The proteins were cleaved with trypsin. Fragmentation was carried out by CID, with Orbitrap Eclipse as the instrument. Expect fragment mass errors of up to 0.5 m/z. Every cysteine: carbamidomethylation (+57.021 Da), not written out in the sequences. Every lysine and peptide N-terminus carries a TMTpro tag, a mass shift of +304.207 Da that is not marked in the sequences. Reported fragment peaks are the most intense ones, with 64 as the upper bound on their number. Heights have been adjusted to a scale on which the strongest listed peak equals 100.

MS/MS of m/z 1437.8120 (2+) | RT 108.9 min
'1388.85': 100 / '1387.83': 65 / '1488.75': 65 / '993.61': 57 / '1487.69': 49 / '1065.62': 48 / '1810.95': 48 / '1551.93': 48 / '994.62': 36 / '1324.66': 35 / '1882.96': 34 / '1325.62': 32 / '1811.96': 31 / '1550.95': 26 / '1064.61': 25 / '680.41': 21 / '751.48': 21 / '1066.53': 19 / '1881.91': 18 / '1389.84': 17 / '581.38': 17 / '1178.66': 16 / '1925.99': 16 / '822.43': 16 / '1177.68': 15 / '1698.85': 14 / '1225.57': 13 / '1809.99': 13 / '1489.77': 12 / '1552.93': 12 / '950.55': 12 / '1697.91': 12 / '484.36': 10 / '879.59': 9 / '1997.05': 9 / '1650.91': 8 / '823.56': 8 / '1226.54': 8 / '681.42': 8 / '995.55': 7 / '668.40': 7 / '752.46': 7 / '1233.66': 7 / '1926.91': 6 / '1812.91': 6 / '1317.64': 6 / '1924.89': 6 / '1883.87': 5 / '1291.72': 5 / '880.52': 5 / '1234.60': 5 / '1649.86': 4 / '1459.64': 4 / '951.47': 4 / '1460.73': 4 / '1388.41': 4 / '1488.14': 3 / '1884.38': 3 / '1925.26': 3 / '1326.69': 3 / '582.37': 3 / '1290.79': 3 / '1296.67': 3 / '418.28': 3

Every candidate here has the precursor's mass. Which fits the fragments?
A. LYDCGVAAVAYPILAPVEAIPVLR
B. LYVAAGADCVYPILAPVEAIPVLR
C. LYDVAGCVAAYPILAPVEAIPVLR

B - LYVAAGADCVYPILAPVEAIPVLR.

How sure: confident
Assignments:
y13	1387.83
y9	993.61
b11	1487.69
b8	1065.62
b14	1810.95
y9 13C	994.62
b10	1324.66
b10 13C	1325.62
b14 13C	1811.96
y14	1550.95
y10	1064.61
b3	680.41
b4	751.48
b8 13C	1066.53
b15	1881.91
b2	581.38
b5	822.43
y11	1177.68
b13 13C	1698.85
b9	1225.57
y16	1809.99
b7	950.55
b13	1697.91
y4	484.36
b6	879.59
b5 13C	823.56
b9 13C	1226.54
b3 13C	681.42
y6	668.40
b4 13C	752.46
y17	1924.89
b6 13C	880.52
y15	1649.86
a11	1459.64
b7 13C	951.47
b2 13C	582.37
y12	1290.79
a10	1296.67
b1	418.28